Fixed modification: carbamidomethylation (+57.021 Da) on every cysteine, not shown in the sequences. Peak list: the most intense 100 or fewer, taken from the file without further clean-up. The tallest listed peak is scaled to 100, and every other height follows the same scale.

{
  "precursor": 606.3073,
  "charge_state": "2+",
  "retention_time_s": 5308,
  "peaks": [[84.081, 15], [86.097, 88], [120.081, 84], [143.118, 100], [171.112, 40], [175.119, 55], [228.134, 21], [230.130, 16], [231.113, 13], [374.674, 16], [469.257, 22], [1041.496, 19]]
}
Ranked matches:
1. AVGETGLDFFR - 90%
Modifications: none | Calculated mass: 1210.5982 Da | Bonds covered: 4 of 10 | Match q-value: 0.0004 | Precursor neutral mass: 1210.600 Da | Order not fixed by the main ion series: A1-V2, E4-D8
Interpreted peaks:
mz,ion
175.119,y(1)
469.257,y(3)
1041.496,y(9)
171.112,b(2)
228.134,b(3)
143.118,a(2)
86.097,imm L/I
120.081,imm F

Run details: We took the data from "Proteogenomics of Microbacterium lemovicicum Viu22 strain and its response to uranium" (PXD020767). Species of origin: Microbacterium sp. LEw-1055. Recorded for this sample: strain: Viu22. Enzyme used for proteolysis: trypsin. Spectra from Q Exactive HF.